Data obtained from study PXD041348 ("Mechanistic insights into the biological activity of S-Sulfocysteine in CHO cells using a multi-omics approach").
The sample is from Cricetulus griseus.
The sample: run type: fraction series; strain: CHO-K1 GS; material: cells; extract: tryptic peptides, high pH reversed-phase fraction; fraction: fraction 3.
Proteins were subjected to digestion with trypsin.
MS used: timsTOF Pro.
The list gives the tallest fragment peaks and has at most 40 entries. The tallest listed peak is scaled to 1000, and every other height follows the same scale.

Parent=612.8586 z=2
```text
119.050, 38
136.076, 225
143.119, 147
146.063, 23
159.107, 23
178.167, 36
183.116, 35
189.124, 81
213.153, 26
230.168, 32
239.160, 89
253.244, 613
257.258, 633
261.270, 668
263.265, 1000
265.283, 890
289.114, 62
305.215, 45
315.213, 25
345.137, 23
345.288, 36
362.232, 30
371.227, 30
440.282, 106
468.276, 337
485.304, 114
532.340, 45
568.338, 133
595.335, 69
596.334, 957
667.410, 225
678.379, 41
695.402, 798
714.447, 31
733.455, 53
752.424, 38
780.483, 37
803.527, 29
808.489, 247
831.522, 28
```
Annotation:
| m/z | ion |
|---|---|
| 189.124 | y2+ +GL |
| 468.276 | b1+ +[TMTpro]-Y |
| 596.334 | b2+ +Q |
| 695.402 | b3+ +V |
| 808.489 | b4+ +L |
| 678.379 | b3-NH3+ |
| 440.282 | a1+ |
| 568.338 | a2+ |
| 667.410 | a3+ |
| 136.076 | Y immonium |
| 305.215 | cleaved tag |
Suggested sequence: [TMTpro]-YQVLLDGL
Chance of being right: 95%
Runners-up: none found
Molecular formula: C51[13C]7H94N10[15N]2O16
Monoisotopic mass: 1223.7086 Da
Mass error: -4.9 ppm
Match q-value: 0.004
Precursor neutral mass: 1223.703 Da